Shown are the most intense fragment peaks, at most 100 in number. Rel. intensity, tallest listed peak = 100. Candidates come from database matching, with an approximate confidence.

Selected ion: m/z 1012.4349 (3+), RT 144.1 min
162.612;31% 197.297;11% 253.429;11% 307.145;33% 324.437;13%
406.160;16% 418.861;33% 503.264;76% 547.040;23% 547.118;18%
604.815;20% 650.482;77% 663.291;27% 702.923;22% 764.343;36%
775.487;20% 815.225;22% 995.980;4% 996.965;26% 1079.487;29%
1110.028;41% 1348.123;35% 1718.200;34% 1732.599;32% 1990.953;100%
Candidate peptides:
1) [Acetyl]-AEYS[Phospho]DEDITDRPSLLESDLTC[Carbamidomethyl]PVC[Carbamidomethyl]K, probability 0.85
2) another sequence or form, probability 0.15
PTMs: acetylation on the N-terminus, phosphorylation on S4, carbamidomethylation on C21 and carbamidomethylation on C24
Intensity explained: 50%
Stretches of unproven order: A1-Y3, S4-E6, D7-I8, T9-E16, S17-L19, P22-V23, C24-K25
Ions assigned:
307.15,y2
406.16,b3
503.26,y4
663.29,y5
764.34,y6
995.98,y17^2
1079.49,y9
1110.03,y19^2
1348.12,y23-H3PO4^2
1990.95,y17

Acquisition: Taxonomy: Carassius carassius. Recorded for this sample: material: brain; extract: phosphopeptides (TiO2 enrichment). The digestion used trypsin. The instrument was Q Exactive.